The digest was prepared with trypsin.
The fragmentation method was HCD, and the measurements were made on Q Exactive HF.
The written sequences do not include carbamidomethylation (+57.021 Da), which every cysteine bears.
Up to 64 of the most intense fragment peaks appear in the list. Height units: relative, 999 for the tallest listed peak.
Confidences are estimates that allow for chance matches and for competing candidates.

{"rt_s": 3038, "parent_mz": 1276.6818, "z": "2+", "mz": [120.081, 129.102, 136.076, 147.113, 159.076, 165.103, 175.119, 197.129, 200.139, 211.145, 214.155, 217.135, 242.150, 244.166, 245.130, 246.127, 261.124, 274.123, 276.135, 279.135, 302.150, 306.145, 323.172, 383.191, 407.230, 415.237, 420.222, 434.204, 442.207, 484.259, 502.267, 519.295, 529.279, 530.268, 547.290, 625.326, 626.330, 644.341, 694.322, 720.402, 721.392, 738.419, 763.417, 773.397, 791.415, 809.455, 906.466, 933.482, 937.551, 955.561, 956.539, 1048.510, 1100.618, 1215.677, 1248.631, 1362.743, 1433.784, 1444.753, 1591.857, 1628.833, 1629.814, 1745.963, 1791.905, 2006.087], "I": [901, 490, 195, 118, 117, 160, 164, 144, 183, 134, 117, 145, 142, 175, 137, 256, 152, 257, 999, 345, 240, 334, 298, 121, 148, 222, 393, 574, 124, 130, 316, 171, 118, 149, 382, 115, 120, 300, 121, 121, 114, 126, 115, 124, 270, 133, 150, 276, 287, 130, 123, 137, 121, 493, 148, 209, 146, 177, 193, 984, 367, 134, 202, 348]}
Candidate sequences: {"SAFQLPFGLSAAFPLVNNSIAKPY": "99%"}
PTMs: none
Formula: C122H182N28O32
Theoretical neutral mass: 2551.3475 Da
Intensity explained: 45%
Specificity: one end was not made by the enzyme
Order taken from the database: S1-A2, G8-L9, S10-A11, P14-V16, N17-A21, P23-Y24
What each peak is: 120.081 immonium F, 136.076 immonium Y, 159.076 b(2), 261.124 y(2)-H2O, 279.135 y(2), 302.150 int PFG, 306.145 b(3), 407.230 y(3), 415.237 int LPFG, 434.204 b(4), 502.267 int PFGLS, 519.295 a(5), 529.279 b(5)-H2O, 530.268 b(5)-NH3, 547.290 b(5), 626.330 b(6)-H2O, 644.341 b(6), 763.417 a(7), 773.397 b(7)-H2O, 791.415 b(7), 906.466 y(8), 1100.618 y(10)-H2O, 1215.677 y(11), 1362.743 y(12), 1433.784 y(13), 1591.857 y(15), 2006.087 y(19)